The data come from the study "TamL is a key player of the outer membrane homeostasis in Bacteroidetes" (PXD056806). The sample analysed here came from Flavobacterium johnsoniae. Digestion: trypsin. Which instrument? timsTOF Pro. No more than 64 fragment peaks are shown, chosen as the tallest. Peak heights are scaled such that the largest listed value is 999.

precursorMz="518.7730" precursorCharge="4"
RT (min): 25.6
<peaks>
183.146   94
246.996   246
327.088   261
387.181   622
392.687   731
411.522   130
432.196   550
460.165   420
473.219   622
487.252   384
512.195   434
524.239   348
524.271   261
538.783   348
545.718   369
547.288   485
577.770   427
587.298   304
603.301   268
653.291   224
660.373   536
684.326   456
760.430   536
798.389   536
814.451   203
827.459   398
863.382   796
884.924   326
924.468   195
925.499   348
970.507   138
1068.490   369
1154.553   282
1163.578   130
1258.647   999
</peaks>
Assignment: INSEEKIPSNNSVIKEDR, 60%; else anything else, 40%
Observed mass: 2071.063 Da
Fragment ions:
<peaks>
183.146   94 <?>
246.996   246 <?>
327.088   261 <?>
387.181   622 <?>
392.687   731 <?>
411.522   130 <?>
432.196   550 <?>
460.165   420 <NSEE internal>
473.219   622 <?>
487.252   384 <?>
512.195   434 <?>
524.239   348 <?>
524.271   261 <?>
538.783   348 <?>
545.718   369 <?>
547.288   485 <y4>
577.770   427 <?>
587.298   304 <?>
603.301   268 <?>
653.291   224 <?>
660.373   536 <y5>
684.326   456 <b6-NH3>
760.430   536 <?>
798.389   536 <?>
814.451   203 <?>
827.459   398 <b15 2+>
863.382   796 <?>
884.924   326 <?>
924.468   195 <?>
925.499   348 <?>
970.507   138 <?>
1068.490   369 <?>
1154.553   282 <?>
1163.578   130 <?>
1258.647   999 <y11>
</peaks>